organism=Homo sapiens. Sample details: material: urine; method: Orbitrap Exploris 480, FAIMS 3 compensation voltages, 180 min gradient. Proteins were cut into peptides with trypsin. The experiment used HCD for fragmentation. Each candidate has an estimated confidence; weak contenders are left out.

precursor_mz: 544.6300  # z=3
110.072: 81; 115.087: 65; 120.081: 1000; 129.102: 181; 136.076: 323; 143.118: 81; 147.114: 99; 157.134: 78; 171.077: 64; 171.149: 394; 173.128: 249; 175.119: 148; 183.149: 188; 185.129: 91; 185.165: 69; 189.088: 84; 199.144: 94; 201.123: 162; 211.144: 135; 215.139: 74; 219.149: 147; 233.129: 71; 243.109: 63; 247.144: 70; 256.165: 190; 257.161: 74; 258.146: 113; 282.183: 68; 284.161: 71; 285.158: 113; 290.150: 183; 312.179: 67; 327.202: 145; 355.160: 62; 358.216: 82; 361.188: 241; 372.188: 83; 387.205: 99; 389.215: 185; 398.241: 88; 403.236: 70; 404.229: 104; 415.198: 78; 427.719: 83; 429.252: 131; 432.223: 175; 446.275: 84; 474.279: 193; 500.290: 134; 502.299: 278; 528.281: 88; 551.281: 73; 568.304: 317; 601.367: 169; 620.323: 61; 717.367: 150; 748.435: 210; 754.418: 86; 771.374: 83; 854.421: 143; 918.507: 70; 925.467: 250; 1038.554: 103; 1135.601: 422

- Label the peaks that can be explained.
  y1: 147.114
y3: 389.215
y4: 502.299
y5: 601.367
y6: 748.435
b5: 551.281
b7: 771.374
y1-H2O: 129.102
y2-H2O: 257.161
y2-NH3: 258.146
y3-NH3: 372.188
a2: 201.123
VIN internal: 327.202
PPYG internal: 415.198
PPYGI internal: 528.281
imm F: 120.081
imm Y: 136.076

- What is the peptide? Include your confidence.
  {"IDQPPYGIFVINQK": 0.99}

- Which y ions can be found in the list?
  y1, y3, y4, y5 and y6.

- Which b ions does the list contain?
  b5 and b7.

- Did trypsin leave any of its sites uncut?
  The peptide contains none.